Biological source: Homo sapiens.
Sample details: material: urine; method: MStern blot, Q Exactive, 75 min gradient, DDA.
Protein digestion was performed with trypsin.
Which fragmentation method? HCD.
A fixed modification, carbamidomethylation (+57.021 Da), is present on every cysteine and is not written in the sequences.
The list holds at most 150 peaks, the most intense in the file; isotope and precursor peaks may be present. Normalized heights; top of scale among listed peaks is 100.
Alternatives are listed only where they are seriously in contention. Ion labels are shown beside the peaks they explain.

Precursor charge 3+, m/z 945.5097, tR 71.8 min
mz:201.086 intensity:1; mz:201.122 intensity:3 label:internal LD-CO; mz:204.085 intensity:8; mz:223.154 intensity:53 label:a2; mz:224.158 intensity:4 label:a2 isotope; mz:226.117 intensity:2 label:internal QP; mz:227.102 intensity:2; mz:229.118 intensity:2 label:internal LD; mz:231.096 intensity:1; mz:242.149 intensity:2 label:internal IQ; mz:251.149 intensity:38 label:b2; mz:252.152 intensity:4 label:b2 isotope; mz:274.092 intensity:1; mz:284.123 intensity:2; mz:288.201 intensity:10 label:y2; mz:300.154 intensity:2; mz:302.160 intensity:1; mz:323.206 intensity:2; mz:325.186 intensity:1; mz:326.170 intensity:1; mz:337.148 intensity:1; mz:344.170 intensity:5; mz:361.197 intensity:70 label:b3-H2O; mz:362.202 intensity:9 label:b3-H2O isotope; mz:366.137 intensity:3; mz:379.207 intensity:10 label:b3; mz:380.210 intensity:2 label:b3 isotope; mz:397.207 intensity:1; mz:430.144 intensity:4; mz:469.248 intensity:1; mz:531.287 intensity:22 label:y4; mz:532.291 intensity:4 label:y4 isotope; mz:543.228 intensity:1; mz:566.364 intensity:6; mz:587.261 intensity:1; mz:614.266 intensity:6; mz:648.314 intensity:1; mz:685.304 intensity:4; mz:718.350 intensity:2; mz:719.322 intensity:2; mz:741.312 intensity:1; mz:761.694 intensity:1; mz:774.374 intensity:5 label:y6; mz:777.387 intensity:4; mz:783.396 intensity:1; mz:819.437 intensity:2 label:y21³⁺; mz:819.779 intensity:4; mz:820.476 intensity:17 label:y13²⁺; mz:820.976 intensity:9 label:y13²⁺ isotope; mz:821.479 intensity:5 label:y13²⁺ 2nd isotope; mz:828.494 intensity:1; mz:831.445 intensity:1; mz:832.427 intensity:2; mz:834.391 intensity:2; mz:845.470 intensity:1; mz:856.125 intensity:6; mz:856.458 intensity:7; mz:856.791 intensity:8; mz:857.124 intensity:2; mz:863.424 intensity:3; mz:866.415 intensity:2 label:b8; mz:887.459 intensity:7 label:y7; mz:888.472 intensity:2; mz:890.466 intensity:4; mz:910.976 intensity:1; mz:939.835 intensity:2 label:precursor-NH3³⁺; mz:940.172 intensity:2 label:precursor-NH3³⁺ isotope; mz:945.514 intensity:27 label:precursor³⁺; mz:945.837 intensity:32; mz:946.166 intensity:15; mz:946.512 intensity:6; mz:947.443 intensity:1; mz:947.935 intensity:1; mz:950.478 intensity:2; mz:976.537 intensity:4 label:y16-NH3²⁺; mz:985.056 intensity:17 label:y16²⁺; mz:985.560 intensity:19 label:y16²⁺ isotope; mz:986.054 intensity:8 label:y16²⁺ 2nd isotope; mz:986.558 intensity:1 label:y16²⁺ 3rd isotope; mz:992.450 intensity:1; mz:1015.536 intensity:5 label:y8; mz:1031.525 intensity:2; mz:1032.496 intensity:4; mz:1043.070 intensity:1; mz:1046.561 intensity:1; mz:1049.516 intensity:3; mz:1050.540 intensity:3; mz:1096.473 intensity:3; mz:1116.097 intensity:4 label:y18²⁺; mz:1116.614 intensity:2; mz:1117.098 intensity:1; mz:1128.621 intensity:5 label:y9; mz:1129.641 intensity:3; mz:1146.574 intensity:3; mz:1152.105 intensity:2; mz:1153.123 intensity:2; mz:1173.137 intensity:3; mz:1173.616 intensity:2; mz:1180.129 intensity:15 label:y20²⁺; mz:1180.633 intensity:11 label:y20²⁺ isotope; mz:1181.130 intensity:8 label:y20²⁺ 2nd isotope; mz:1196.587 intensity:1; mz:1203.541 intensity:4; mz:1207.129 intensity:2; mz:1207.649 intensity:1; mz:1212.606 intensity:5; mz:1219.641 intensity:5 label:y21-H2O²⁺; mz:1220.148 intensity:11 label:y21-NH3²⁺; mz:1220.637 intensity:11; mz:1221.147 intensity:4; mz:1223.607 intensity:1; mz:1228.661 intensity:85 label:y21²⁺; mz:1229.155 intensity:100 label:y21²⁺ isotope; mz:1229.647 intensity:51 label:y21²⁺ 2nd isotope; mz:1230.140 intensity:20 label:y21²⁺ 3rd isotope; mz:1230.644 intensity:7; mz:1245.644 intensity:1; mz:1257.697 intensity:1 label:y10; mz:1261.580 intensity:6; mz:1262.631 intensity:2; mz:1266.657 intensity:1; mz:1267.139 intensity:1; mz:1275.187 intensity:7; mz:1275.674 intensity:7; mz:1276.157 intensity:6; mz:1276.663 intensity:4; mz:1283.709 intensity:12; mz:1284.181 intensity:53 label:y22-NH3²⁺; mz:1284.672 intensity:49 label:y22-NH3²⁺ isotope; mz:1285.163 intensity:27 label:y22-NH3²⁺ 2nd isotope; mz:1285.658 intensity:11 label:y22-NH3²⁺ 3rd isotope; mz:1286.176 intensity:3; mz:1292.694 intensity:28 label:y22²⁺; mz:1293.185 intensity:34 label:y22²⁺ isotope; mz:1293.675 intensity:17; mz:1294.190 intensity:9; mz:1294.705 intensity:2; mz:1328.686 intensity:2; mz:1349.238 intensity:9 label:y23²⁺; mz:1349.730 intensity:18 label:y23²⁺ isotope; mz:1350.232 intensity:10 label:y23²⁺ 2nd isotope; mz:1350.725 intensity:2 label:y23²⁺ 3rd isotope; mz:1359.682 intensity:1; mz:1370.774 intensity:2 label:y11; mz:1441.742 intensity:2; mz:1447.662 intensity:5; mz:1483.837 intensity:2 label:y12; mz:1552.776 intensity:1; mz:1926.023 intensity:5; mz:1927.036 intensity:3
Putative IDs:
  HIQPGAFDTLDRLLELKLQDNELR	confident
Modifications: none
Calculated monoisotopic mass: 2833.5086 Da
Explained intensity: 73%
Source protein: Vasorin (VASN, Q6EMK4)
Position in protein: 138-161
Measured neutral mass: 2833.507 Da